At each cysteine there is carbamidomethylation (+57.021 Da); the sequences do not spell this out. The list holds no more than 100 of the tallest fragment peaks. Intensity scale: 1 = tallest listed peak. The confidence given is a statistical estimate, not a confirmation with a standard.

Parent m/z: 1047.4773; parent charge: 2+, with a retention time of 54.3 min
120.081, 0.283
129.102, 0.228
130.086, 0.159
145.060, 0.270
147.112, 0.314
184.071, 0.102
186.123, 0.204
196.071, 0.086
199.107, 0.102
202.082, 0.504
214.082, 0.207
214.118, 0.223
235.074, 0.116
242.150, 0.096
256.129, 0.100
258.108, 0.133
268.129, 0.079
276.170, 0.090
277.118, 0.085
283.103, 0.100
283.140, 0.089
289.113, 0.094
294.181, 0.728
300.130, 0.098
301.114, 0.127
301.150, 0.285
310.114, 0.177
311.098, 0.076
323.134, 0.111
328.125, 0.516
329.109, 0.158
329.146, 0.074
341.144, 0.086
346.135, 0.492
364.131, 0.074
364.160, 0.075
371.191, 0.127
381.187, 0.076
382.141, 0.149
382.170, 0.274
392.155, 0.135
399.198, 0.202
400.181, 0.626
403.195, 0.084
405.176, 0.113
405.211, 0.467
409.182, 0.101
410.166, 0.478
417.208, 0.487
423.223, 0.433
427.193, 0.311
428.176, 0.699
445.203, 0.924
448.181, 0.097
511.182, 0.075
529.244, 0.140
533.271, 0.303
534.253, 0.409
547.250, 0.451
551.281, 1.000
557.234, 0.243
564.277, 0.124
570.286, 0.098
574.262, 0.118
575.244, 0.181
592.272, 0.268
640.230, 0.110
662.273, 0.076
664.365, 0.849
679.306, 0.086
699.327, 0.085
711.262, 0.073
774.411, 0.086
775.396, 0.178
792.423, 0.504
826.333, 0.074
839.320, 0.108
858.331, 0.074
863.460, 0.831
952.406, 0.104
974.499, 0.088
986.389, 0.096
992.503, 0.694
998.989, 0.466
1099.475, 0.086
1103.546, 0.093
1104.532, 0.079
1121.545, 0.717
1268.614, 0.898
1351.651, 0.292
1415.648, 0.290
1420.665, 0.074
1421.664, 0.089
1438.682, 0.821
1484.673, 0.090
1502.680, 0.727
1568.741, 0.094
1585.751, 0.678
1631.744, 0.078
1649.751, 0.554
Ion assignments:
imm. F 120.081
y1-H2O 129.102
y1-NH3 130.086
b2 145.060
y1 147.112
int. SN-H2O 184.071
int. NV-CO 186.123
int. SN 202.082
b3-H2O 214.082
int. NV 214.118
int. SM[Oxidation] 235.074
int. QI 242.150
int. QE 258.108
y2-H2O 276.170
int. FE 277.118
int. SNV-H2O 283.140
int. SSN 289.113
y2 294.181
int. SNV 301.150
b4-H2O 328.125
b4-NH3 329.109
int. Q[Deamidated]AQ 329.146
b4 346.135
int. FSM[Oxidation]-H2O 364.131
int. IQE 371.191
int. FSM[Oxidation] 382.141
int. QEF 405.176
y3-H2O 405.211
a5 417.208
y3 423.223
b5-H2O 427.193
b5-NH3 428.176
b5 445.203
int. SM[Oxidation]FE 511.182
y4-H2O 533.271
y4-NH3 534.253
y4 551.281
a6 564.277
b6-H2O 574.262
b6-NH3 575.244
b6 592.272
b7-NH3 662.273
y5 664.365
b7 679.306
y11-H2O^2 699.327
y6-H2O 774.411
y6-NH3 775.396
y6 792.423
b8 826.333
y7 863.460
y8-H2O 974.499
y8 992.503
y9 1121.545
y10 1268.614
y11-CH4SO 1351.651
y11 1415.648
y12-CH4SO 1438.682
y12-H2O 1484.673
y12 1502.680
y13-CH4SO 1585.751
y13-H2O 1631.744
y13 1649.751
Putative IDs:
  GSSNVFSM[Oxidation]FEQ[Deamidated]AQIQEFK 99%
Modified residues: oxidation on M8 and deamidation on Q11
Elemental formula: C92H136N22O32S
Calculated mass: 2092.9412 Da
Mass error: -0.5 ppm
Protein match: Myosin regulatory light chain 2, atrial isoform (MYL7, Q01449)
Organism: Homo sapiens
Neutral mass: 2092.940 Da

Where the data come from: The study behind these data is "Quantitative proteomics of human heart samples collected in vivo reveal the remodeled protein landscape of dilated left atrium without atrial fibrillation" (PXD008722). This sample is of Homo sapiens origin. The sample: material: right atrium biopsy; clinical group: mitral valve regurgitation; fraction: 11. Digested with trypsin. Acquisition details: instrument Q Exactive, fragmentation HCD.